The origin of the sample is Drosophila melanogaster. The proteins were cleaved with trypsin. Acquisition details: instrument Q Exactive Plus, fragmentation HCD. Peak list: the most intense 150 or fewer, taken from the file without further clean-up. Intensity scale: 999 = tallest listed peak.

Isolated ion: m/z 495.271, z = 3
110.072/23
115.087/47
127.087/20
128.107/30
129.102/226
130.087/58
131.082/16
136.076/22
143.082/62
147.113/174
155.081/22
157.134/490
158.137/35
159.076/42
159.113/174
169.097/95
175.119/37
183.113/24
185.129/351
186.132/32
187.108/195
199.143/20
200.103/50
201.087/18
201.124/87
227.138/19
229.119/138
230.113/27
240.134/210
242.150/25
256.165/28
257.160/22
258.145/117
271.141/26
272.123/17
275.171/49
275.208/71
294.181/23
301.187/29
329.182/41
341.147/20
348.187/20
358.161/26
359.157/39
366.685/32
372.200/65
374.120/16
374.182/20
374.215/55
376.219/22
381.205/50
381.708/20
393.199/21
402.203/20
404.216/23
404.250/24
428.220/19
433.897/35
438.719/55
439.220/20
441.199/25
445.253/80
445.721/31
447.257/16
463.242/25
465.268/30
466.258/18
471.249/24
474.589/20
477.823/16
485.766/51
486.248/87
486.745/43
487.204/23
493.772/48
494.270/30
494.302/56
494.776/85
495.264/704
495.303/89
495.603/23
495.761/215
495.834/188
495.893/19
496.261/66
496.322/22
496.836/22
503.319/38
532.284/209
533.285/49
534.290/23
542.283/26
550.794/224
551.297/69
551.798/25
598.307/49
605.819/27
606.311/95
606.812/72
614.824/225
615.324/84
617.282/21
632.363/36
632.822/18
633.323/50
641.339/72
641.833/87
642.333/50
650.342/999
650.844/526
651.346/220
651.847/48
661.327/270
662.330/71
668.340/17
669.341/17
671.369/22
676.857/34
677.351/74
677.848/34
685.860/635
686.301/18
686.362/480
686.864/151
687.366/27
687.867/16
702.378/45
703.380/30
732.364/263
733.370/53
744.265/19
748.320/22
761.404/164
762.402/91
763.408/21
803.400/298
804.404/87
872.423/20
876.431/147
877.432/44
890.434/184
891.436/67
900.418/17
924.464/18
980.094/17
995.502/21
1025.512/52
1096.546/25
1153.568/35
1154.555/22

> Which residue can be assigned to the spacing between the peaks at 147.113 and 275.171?
Difference 128.058, in line with glutamine (Q) (residue mass 128.059).

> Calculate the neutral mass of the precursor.
1482.791 Da, found by subtracting 1.00728 from the m/z and multiplying the difference by 3.

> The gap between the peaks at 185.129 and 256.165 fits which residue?
The peaks are 71.036 apart, matching alanine (A) with residue mass 71.037.

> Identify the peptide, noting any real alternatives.
LAAQNQRPASATQK
Estimated probability: 99%

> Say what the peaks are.
int AA-CO 115.087, y1-H2O 129.102, y1-NH3 130.087, int AS-CO 131.082, int AA 143.082, y1 147.113, a2 157.134, a2 isotope 158.137, int AS 159.076, int PA 169.097, b2 185.129, b2 isotope 186.132, int AQ 200.103, int TQ 230.113, b3 256.165, y2-H2O 257.160, y2-NH3 258.145, int AAQ 271.141, y2 275.171, y3 376.219, y12+++ 433.897, y4 447.257, int NQRP 496.261, y10-NH3++ 542.283, y10++ 550.794, y10++ isotope 551.297, y10++ 2nd isotope 551.798, y11-H2O++ 605.819, y11-NH3++ 606.311, y11-NH3++ isotope 606.812, y11++ 614.824, y11++ isotope 615.324, y12-H2O++ 641.339, y12-NH3++ 641.833, y12-NH3++ isotope 642.333, y12++ 650.342, y12++ isotope 650.844, y12++ 2nd isotope 651.346, y12++ 3rd isotope 651.847, y13-H2O++ 676.857, y13-NH3++ 677.351, y13-NH3++ isotope 677.848, y13++ 685.860, y13++ isotope 686.362, y13++ 2nd isotope 686.864, y13++ 3rd isotope 687.366, y7 702.378, y7 isotope 703.380
Likely co-fragmented peptide: VSAAESAAQR [z=2] - y1 175.119, b2 187.108, b4 329.182, y3 374.215, y4 445.253, y5 532.284, y6 661.327, y7 732.364, y8 803.400, y9 890.434